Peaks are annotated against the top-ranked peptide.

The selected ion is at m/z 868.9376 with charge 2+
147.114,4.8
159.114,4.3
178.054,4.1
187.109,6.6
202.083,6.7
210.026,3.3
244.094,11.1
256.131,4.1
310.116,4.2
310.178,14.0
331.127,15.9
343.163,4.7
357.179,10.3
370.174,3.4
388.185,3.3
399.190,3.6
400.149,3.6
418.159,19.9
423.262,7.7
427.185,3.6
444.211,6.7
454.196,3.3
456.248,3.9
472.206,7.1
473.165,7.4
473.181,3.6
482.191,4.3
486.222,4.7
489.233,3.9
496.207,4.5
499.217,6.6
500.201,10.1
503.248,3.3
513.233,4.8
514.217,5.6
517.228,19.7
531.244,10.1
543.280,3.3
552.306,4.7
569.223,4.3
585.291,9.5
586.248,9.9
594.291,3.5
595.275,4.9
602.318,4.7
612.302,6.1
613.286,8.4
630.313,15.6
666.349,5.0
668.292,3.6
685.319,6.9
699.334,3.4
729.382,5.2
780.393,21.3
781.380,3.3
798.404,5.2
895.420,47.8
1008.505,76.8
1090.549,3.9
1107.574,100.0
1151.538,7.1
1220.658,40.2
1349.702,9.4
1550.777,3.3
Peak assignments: y1 (147.114) | y2 (310.178) | y3 (423.262) | y4 (552.306) | y5 (666.349) | y6 (780.393) | y7 (895.420) | y8 (1008.505) | y9 (1107.574) | y10 (1220.658) | y11 (1349.702) | y13 (1550.777) | b2 (187.109) | b4 (388.185) | b5 (517.228) | b6 (630.313) | b7 (729.382) | y9-NH3 (1090.549) | y10-NH3++ (602.318) | b3-H2O (256.131) | b4-H2O (370.174) | b5-H2O (499.217) | b5-NH3 (500.201) | b6-H2O (612.302) | b6-NH3 (613.286) | a2 (159.114) | a5 (489.233) | internal-SN (202.083) | internal-NE (244.094) | internal-SNE (331.127) | internal-IDN (343.163) | internal-NEI (357.179) | internal-SSNE (418.159) | internal-SNEI (444.211) | internal-NEIV (456.248) | internal-DNNE (473.165)
Proposed peptide: VSSNEIVIDNNEIYK
Certainty: confident
Modifications: none
Chemical formula: C75H121N19O28
Theoretical neutral mass: 1735.8628 Da
Precursor mass error: -1.3 ppm
Matched intensity: 79%
Backbone bonds with an ion: 12 of 14
Measured neutral mass: 1735.861 Da

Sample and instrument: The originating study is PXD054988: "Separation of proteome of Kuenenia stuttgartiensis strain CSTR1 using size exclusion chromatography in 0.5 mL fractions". The specimen is from Candidatus Kuenenia stuttgartensis. The protease used was trypsin. These are HCD spectra acquired on Orbitrap Fusion.